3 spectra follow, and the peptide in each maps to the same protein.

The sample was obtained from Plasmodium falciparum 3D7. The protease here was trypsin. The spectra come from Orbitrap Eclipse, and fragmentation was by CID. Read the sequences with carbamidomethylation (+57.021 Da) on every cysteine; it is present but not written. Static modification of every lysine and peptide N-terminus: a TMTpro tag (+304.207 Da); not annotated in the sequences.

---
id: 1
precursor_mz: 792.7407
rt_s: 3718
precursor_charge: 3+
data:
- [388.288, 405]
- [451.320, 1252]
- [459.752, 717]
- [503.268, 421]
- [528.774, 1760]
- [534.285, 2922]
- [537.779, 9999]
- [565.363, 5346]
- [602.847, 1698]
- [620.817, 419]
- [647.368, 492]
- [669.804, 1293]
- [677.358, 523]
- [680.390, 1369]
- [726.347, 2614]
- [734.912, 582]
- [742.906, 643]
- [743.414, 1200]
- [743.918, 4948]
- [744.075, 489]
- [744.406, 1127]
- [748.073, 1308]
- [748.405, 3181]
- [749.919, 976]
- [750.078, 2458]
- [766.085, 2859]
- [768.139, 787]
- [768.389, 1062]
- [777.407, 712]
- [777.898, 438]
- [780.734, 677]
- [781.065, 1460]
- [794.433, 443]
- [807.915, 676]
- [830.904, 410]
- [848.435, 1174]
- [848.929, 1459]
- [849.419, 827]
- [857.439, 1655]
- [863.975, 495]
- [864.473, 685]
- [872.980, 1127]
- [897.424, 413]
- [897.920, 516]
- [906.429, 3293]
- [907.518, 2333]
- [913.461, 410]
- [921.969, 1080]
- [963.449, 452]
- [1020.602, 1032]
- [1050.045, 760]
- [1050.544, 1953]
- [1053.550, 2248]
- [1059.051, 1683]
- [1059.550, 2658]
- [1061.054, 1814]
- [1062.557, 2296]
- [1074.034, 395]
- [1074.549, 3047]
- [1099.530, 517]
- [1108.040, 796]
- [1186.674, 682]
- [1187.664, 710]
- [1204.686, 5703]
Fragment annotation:
451.320	y1 +K
565.363	y2 +N
680.390	y3 +D
794.433	y4 +N
907.518	y5 +I
1020.602	y6 +L
1204.686	y8 +PS
602.847	y8 2+
807.915	y11 2+ +RSS[Phospho]
921.969	y13 2+ +ID
534.285	b2 +ND
647.368	b3 +I
459.752	b5 2+ +DR
503.268	b6 2+ +S
906.429	b13 2+
963.449	b14 2+ +N
777.407	y4-NH3
1186.674	y8-H2O
1187.664	y8-NH3
872.980	y13-H3PO4 2+
913.461	y13-NH3 2+
1074.549	b7-H3PO4
537.779	b7-H3PO4 2+
669.804	b9-H2O 2+
726.347	b10-H2O 2+
742.906	b11-H3PO4 2+
857.439	b13-H3PO4 2+
897.424	b13-H2O 2+
897.920	b13-NH3 2+
Matches:
1. NDIDRSS[Phospho]PSLINDNK, near certain, 98%

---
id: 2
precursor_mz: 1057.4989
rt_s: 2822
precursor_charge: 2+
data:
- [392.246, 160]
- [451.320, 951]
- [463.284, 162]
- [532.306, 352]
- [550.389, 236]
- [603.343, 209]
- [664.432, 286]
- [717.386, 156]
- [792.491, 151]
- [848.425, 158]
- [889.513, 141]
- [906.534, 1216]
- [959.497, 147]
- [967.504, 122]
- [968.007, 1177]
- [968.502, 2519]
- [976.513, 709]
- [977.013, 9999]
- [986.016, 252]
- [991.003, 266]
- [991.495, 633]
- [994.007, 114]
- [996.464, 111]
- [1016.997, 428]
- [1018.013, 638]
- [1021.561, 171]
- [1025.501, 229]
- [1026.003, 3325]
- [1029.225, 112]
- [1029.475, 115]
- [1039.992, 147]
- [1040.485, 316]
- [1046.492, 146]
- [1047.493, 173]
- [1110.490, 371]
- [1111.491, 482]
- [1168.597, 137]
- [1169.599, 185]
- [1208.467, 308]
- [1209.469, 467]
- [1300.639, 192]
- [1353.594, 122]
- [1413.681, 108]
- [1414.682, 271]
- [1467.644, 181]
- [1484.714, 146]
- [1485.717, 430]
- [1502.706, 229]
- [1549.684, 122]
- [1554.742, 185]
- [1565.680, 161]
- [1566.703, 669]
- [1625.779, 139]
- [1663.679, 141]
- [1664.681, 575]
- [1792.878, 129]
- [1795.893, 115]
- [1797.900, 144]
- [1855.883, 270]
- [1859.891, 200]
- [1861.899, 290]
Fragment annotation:
451.320	y1 +K
550.389	y2 +V
664.432	y3 +N
792.491	y4 +Q
906.534	y5 +N
1021.561	y6 +D
1168.597	y7 +M[Oxidation]
1413.681	y9 +NM
1484.714	y10 +A
392.246	b1 +S
463.284	b2 +A
1208.467	b8
1663.679	b12
889.513	y5-NH3
532.306	b3-H3PO4
603.343	b4-H3PO4
717.386	b5-H3PO4
848.425	b6-H3PO4
1110.490	b8-H3PO4
1025.501	p-CH4SO 2+
1111.491	b8-H3PO4 13C
1169.599	y7 13C
Matches:
1. SAS[Phospho]ANMM[Oxidation]DNQNVK, near certain, 98%

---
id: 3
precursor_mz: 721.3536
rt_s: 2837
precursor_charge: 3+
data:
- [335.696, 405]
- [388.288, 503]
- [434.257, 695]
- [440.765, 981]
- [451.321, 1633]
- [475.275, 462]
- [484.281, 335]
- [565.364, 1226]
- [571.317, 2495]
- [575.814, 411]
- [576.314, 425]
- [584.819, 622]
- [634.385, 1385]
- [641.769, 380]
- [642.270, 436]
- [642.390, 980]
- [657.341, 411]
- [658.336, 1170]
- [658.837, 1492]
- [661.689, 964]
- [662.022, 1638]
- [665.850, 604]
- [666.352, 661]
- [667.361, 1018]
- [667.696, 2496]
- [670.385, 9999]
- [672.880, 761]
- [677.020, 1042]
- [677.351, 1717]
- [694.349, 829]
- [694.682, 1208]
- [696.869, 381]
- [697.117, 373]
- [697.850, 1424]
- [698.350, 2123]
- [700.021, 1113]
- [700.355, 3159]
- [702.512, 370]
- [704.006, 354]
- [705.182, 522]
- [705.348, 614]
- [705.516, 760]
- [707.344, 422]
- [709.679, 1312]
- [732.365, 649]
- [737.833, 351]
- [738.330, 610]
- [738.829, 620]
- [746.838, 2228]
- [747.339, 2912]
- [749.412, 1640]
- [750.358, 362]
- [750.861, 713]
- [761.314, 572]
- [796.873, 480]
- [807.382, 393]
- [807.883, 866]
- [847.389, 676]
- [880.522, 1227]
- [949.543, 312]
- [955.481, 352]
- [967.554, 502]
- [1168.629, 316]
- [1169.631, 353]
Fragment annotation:
451.321	y1 +K
565.364	y2 +N
732.365	y3 +S[Phospho]
847.389	y4 +D
641.769	y8 2+
746.838	y10 2+ +PL
434.257	b1 +E
571.317	b2 +H
670.385	b3 +V
335.696	b3 2+
880.522	b5 +PL
440.765	b5 2+
967.554	b6 +S
484.281	b6 2+
1168.629	b8 +SN
584.819	b8 2+
658.336	b9 2+ +M[Oxidation]
634.385	y3-H3PO4
697.850	y10-H3PO4 2+
737.833	y10-H2O 2+
738.330	y10-NH3 2+
949.543	b6-H2O
475.275	b6-H2O 2+
575.814	b8-H2O 2+
750.358	b11-H3PO4 2+
807.382	b12-H3PO4 2+
642.390	a3
700.021	p-CH4SO 3+
576.314	b8-H2O 2+ 13C
642.270	y8 2+ 13C
658.837	b9 2+ 13C
698.350	y10-H3PO4 2+ 13C
738.829	y10-NH3 2+ 13C
747.339	y10 2+ 13C
1169.631	b8 13C
Matches:
1. EHVPLSSNM[Oxidation]DS[Phospho]NK, near certain, 99%

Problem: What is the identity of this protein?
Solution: J domain-containing protein (PF3D7_1142100, Q8IHU4).